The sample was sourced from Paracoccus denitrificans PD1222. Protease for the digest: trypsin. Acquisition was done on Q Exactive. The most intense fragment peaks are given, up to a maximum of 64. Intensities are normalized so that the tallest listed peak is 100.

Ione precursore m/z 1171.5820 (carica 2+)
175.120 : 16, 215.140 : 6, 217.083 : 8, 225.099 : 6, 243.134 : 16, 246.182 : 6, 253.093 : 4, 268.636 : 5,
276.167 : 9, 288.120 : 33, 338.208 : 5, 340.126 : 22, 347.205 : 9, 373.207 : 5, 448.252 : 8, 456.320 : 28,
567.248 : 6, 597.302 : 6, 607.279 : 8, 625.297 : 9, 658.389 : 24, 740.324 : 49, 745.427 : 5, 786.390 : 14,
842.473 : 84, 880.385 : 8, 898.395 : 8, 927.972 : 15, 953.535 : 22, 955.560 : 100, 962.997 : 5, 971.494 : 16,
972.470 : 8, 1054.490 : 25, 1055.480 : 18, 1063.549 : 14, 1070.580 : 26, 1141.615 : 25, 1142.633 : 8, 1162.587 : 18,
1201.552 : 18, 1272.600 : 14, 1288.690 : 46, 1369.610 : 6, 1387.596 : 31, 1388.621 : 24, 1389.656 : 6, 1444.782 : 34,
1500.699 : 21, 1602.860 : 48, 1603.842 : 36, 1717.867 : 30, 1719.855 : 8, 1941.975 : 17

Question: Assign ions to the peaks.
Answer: {"955.560": "y9", "842.473": "y8", "740.324": "b7", "1602.860": "y16", "1288.690": "y12", "1444.782": "y14", "288.120": "b3", "1717.867": "y17", "1070.580": "y10", "1141.615": "y11", "1054.490": "b11", "658.389": "y6", "340.126": "internal SHD", "1500.699": "b15", "1201.552": "b12", "1162.587": "precursor-H2O²⁺", "1941.975": "y19", "971.494": "y19²⁺", "175.120": "y1", "927.972": "y18²⁺", "1063.549": "y21²⁺", "1272.600": "b13", "625.297": "b6", "276.167": "y2", "347.205": "y3", "217.083": "b2", "448.252": "y4", "898.395": "b9", "607.279": "b6-H2O", "880.385": "b9-H2O", "215.140": "internal LT", "225.099": "internal SH", "597.302": "a6", "1369.610": "b14-H2O", "745.427": "y7", "253.093": "internal HD"}

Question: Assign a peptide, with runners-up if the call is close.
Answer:
  TDAISHDGTGVFADLPSPLTATR, probability 99%